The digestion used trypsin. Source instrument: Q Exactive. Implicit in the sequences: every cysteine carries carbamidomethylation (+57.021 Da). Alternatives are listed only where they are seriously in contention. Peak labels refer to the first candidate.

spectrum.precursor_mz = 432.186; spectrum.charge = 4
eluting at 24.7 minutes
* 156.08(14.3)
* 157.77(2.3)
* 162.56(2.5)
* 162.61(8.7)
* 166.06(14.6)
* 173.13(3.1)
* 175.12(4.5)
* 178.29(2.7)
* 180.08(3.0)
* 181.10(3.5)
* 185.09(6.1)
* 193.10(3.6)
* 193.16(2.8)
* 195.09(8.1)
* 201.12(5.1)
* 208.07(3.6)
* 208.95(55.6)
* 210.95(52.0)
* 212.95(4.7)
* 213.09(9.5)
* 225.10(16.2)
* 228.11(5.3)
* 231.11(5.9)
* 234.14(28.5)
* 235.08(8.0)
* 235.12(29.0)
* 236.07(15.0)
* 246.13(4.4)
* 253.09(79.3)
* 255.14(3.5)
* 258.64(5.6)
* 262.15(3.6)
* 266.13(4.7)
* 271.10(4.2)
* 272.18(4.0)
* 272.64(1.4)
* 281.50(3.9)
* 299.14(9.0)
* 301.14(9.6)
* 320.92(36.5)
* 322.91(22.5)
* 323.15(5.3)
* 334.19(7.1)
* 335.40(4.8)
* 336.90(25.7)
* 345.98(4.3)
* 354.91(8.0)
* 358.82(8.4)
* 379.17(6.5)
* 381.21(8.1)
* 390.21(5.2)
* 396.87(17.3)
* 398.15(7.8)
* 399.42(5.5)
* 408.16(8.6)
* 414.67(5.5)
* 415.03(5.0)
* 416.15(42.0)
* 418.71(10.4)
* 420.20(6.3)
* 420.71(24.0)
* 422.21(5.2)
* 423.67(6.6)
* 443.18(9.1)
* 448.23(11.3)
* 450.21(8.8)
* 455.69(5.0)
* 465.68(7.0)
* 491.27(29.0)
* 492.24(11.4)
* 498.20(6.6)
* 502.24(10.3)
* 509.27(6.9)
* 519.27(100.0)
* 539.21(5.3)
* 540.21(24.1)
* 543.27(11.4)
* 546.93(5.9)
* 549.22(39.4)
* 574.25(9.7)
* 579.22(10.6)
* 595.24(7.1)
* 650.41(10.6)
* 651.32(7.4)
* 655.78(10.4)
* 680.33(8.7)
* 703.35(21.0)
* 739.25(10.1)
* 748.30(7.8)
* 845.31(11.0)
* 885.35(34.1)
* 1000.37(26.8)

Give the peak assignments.
253.09  b2
416.15  b3
491.27  y4-H2O
235.12  y6^3
234.14  y2
420.71  y7^2
703.35  y6
225.10  a2
492.24  y4-NH3
579.22  b4
655.78  y10^2
739.25  b5
574.25  y9^2
381.21  y3
235.08  b2-H2O
398.15  b3-H2O
509.27  y4
498.20  b11^3
323.15  GHQ internal
246.13  y4-H2O^2
255.14  y4^2

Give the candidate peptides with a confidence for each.
DHYYCFHGHQFSK, 0.99

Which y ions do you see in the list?
y2, y3, y4, y6, y7, y9 and y10.